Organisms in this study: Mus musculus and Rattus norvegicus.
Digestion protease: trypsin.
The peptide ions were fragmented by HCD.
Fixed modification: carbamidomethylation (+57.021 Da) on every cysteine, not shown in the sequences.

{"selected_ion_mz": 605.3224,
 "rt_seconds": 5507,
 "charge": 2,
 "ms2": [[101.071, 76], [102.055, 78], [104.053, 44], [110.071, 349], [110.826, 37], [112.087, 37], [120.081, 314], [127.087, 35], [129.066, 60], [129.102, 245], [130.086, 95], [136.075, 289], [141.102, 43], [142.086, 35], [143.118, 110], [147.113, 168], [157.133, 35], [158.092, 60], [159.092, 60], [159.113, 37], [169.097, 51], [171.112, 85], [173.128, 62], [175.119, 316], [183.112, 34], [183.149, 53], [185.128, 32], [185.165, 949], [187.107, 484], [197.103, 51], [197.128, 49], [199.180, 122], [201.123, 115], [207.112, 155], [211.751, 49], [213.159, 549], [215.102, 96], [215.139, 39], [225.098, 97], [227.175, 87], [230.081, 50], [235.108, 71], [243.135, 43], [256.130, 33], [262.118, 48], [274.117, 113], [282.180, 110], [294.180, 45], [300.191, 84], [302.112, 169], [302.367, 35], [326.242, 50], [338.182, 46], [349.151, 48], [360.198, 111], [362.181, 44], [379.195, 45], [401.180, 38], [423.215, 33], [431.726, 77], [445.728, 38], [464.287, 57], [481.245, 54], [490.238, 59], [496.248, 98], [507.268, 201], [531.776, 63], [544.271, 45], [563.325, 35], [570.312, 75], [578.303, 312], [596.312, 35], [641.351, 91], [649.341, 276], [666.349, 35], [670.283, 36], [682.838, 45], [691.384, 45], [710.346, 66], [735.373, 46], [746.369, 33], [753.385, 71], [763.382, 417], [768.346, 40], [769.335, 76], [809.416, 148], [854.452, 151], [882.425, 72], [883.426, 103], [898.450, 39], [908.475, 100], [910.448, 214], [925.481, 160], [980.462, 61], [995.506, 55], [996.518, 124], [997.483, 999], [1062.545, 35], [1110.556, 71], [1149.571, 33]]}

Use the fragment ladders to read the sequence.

Precursor m/z = 605.3224, charge = 2+, neutral mass = 1208.630 Da.

y ladder as read from the C-terminus, with water plus a proton (19.018) as the base:
y1 175.119: +156.101 = R
y3 360.198: +185.079 = tentatively A + N, or G + Q, order unknown
y4 507.268: +147.070 = F
y5 578.303: +71.035 = A
y6 649.341: +71.038 = A
y7 763.382: +114.041 = N
y8 910.448: +147.066 = F
y9 997.483: +87.035 = S
The last y ion falls 212.15 short of MH+, which corresponds to tentatively L/I + V, order unknown

b-ion series, N-terminus onward, starting at 1.007 (a proton):
b2 213.159: +212.152 = tentatively L/I + V, order unknown
b3 300.191: +87.032 = S

So far the sequence reads [212.152 Da]SFNAAF[185.079 Da]R, with masses in place of the unread parts.

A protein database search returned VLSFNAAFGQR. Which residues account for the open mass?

VL accounts for the 212.152 gap (calc. 212.152).
GQ accounts for the 185.079 gap (calc. 185.080).
Calculated mass 1208.630 Da; observed 1208.630 Da.

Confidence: secure
Assigned peaks: 997.48 (y9) | 185.17 (a2) | 213.16 (b2) | 763.38 (y7) | 175.12 (y1) | 120.08 (F immonium) | 578.30 (y5) | 649.34 (y6) | 910.45 (y8) | 507.27 (y4) | 207.11 (internal SF-CO) | 201.12 (internal LS) | 360.20 (y3) | 282.18 (b3-H2O) | 300.19 (b3) | 101.07 (Q immonium) | 235.11 (internal SF) | 173.13 (internal LS-CO) | 980.46 (y9-NH3) | 158.09 (y1-NH3) | 490.24 (y4-NH3) | 262.12 (internal FN) | 349.15 (internal SFN) | 544.27 (b5-NH3) | 112.09 (R-NH3 immonium) | 596.31 (parent-H2O^2) | 183.11 (internal LS-H2O)